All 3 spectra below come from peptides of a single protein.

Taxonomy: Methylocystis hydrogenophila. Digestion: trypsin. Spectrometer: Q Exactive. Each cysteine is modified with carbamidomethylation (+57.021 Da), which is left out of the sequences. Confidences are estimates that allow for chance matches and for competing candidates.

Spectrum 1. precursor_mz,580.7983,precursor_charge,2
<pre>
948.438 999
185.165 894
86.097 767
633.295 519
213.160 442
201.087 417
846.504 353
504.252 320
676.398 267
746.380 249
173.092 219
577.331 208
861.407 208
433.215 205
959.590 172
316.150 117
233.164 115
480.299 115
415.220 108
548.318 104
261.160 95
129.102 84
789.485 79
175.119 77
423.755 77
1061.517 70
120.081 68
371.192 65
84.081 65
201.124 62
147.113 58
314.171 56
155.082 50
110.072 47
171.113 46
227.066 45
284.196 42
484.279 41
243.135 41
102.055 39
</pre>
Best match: VLSDIEAGSGGR
Est. probability: 99%
Fragment assignments:
948.438	y(10)
185.165	a(2)
86.097	imm. L/I
633.295	y(7)
213.160	b(2)
201.087	internal-EA
504.252	y(6)
746.380	y(8)
173.092	internal-EA-CO
861.407	y(9)
433.215	y(5)
316.150	internal-LSD
415.220	b(4)
175.119	y(1)
1061.517	y(11)
371.192	internal-IEAG
201.124	internal-LS
314.171	internal-IEA
243.135	internal-IE
102.055	imm. E

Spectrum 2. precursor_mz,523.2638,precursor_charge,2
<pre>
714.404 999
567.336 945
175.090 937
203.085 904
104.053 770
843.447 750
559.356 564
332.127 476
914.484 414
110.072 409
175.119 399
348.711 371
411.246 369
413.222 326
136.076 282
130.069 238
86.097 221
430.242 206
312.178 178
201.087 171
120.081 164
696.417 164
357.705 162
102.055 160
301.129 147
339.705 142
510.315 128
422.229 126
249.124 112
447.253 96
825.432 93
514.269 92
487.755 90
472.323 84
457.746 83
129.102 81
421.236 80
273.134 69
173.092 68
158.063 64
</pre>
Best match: MAEFGVVHR
Est. probability: 99%
Fragment assignments:
714.404	y(6)
567.336	y(5)
175.090	a(2)
203.085	b(2)
104.053	imm. M
843.447	y(7)
332.127	b(3)
914.484	y(8)
110.072	imm. H
175.119	y(1)
411.246	y(3)
413.222	y(7)-H2O(2+)
312.178	y(2)
201.087	internal-AE
120.081	imm. F
357.705	y(6)(2+)
102.055	imm. E
510.315	y(4)
422.229	y(7)(2+)
825.432	y(7)-H2O
457.746	y(8)(2+)
173.092	internal-AE-CO

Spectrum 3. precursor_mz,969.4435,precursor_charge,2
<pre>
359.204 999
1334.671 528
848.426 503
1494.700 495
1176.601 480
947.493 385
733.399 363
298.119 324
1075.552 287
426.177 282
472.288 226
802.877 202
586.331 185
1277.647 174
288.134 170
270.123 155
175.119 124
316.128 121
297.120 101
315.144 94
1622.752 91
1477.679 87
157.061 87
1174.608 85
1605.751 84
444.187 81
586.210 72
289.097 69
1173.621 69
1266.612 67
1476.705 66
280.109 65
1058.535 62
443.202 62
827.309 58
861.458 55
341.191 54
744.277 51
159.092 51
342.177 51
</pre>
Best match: EWQCGTTQVDFNLPSR
Est. probability: 99%
Fragment assignments:
359.204	y(3)
1334.671	y(12)
848.426	y(7)
1494.700	y(13)
1176.601	y(10)
947.493	y(8)
733.399	y(6)
298.119	b(2)-H2O
1075.552	y(9)
426.177	b(3)-H2O
472.288	y(4)
802.877	y(14)-H2O(2+)
586.331	y(5)
1277.647	y(11)
288.134	a(2)
175.119	y(1)
316.128	b(2)
315.144	internal-WQ
1622.752	y(14)
1477.679	y(13)-NH3
444.187	b(3)
586.210	b(4)-H2O
289.097	internal-QC
1058.535	y(9)-NH3
341.191	y(3)-H2O
744.277	b(6)-H2O
159.092	imm. W
342.177	y(3)-NH3

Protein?
Threonine--tRNA ligase (thrS, A0ABX6EMX5, Methylocystis rosea).

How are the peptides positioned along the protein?
MAEFGVVHR (360-368), VLSDIEAGSGGR (449-460), EWQCGTTQVDFNLPSR (488-503).

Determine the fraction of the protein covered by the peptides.
37 of 650 residues, which is 6%.